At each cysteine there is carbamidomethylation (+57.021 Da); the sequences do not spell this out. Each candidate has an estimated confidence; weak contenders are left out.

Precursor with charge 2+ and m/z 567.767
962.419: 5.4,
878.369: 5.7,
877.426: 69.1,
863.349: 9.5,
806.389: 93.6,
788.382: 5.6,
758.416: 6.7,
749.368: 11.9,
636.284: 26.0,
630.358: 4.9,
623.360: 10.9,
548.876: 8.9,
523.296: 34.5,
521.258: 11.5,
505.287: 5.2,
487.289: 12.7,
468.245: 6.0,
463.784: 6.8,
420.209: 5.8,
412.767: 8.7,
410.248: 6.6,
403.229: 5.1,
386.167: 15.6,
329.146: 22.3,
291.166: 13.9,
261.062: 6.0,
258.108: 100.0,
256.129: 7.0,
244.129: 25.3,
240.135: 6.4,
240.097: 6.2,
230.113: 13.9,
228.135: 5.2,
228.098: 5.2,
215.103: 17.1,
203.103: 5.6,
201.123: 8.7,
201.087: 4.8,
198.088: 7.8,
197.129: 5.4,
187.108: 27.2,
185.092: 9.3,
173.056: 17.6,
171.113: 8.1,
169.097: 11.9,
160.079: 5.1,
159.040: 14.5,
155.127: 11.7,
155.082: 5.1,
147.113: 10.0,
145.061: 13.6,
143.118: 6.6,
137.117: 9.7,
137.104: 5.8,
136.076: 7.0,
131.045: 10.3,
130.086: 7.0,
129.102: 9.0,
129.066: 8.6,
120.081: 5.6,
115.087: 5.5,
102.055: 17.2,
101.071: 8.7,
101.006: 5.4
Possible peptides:
1. (carb)-DVAGLDTEGSK 99%
Modified residues: carbamylation on the N-terminus
Chemical formula: C45H75N13O21
Theoretical neutral mass: 1133.5200 Da
Explained intensity: 59%
Bonds covered: 9 of 10
From protein: C-Jun-amino-terminal kinase-interacting protein 4 (SPAG9, O60271)
Position in protein: 715-725
What each peak is: 101.071 int. AG-CO, 102.055 imm. E, 129.066 int. AG, 129.102 y1-H2O, 130.086 y1-NH3, 131.045 a1, 143.118 int. VA-CO, 145.061 int. GS, 147.113 y1, 159.040 b1, 171.113 int. VA, 228.135 int. VAG, 230.113 a2, 240.097 b2-H2O, 258.108 b2, 291.166 y3, 329.146 b3, 386.167 b4, 420.209 y4, 521.258 y5, 636.284 y6, 749.368 y7, 788.382 y8-H2O, 806.389 y8, 877.426 y9

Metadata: Organism: Homo sapiens. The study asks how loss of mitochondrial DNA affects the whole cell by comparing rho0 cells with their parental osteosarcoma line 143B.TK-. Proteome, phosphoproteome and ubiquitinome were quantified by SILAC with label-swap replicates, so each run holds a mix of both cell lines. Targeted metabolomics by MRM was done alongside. Conditions of this sample: material: cells; strain: 143B.TK- and its rho0 derivative (mixed); method: SILAC labelling, Q Exactive; silac mix: rho0 cells versus parental 143B.TK- cells. Protease: trypsin. Precursor fragmentation: HCD.